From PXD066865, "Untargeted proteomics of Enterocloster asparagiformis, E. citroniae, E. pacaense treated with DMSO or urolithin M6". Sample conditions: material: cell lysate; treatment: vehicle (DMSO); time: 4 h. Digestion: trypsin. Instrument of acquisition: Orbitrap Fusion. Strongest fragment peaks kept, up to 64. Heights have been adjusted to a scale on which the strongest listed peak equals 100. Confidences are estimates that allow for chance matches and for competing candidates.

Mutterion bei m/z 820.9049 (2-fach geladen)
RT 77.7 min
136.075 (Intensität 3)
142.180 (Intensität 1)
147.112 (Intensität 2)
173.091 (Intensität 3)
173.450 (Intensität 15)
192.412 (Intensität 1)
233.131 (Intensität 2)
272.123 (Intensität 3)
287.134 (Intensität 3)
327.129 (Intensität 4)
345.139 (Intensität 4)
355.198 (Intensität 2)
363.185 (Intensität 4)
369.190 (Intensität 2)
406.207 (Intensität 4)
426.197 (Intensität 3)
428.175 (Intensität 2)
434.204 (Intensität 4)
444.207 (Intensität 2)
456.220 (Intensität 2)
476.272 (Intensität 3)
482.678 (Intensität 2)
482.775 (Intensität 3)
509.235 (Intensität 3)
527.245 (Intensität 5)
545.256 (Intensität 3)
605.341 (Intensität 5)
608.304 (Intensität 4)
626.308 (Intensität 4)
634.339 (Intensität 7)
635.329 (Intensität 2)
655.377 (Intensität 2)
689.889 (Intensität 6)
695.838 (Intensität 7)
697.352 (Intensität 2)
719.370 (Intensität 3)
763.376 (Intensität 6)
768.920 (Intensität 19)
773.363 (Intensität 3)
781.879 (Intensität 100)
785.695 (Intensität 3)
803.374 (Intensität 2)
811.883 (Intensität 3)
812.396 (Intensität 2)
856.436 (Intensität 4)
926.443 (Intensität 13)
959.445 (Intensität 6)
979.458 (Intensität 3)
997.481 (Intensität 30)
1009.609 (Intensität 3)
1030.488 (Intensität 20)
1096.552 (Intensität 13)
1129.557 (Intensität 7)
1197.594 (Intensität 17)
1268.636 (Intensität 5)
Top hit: VGDTATVAYEGTLTDK, 0.99
Mods: none | Elemental formula: C70H113N17O28 | Theoretical neutral mass: 1639.7941 Da | Mass error: +0.7 ppm | Share of listed intensity explained: 35% | Backbone bonds with an ion: 11 of 15 | Source protein: DUF2611 domain-containing protein (WMQ36_04110, A0ABV1D185) | Location: 255-270 | Organism: Enterocloster hominis | Order not fixed by the main ion series: V1-D3, G11-T12, T14-D15
Annotated peaks: {"136.075": "immonium Y", "147.112": "y1", "272.123": "b3", "345.139": "int(GDTA)", "363.185": "y3", "426.197": "b5-18", "444.207": "b5", "476.272": "y4", "527.245": "b6-18", "545.256": "b6", "626.308": "b7-18", "634.339": "y6", "697.352": "b8-18", "763.376": "y7", "812.396": "precursor-17^2", "926.443": "y8", "979.458": "y9-18", "997.481": "y9", "1096.552": "y10", "1197.594": "y11", "1268.636": "y12"}